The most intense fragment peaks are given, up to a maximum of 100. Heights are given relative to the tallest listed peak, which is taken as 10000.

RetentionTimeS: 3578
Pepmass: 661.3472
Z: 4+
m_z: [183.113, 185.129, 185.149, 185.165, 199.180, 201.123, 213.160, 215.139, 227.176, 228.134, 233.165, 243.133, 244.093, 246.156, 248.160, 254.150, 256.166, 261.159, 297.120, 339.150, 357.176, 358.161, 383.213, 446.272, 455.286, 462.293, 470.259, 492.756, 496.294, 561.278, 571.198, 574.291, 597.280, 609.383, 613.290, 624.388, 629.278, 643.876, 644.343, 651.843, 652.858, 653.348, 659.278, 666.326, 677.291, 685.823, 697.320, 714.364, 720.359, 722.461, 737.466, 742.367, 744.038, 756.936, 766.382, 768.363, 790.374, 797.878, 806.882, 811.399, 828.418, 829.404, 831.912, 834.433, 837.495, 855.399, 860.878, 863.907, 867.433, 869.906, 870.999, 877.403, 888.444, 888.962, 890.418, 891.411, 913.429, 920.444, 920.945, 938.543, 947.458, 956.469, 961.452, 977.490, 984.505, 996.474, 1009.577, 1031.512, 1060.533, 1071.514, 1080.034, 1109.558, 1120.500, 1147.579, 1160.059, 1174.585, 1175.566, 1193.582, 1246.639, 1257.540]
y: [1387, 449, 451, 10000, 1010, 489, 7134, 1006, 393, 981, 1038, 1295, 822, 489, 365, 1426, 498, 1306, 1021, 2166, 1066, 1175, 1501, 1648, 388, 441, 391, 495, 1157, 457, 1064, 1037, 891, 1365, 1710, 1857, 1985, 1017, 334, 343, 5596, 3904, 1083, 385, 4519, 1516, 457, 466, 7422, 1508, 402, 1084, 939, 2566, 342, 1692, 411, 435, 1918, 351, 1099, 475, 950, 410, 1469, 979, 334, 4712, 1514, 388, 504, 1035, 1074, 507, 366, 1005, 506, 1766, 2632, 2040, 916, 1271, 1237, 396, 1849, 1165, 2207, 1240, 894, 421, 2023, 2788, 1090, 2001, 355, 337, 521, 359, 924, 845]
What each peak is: 248.160: y2; 462.293: y4; 714.364: y6; 828.418: y7; 984.505: y9; 492.756: y9++; 1147.579: y10; 574.291: y10++; 1246.639: y11; 1031.512: y19++; 1080.034: y20++; 720.359: y20+++; 744.038: y21+++; 213.160: b2; 811.399: y7-NH3; 1071.514: y20-NH3++; 185.165: a2; 571.198: internal PGDN[Deamidated]AD
Putative peptide: VLISAPGDN[Deamidated]ADKTIVYGVNHDTLTK, probability 0.80
Precursor neutral mass: 2641.360 Da

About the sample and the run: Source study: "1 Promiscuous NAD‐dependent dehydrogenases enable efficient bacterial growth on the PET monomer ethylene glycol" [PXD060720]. The sample originates from Paracoccus denitrificans SD1. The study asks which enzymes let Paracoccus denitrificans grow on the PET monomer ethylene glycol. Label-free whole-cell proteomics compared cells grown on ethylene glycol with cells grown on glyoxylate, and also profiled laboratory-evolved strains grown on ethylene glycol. Experimental condition: material: cells. The protein sample was treated with trypsin for digestion. The peptide ions were fragmented by HCD; the mass spectrometer was Orbitrap Exploris 480.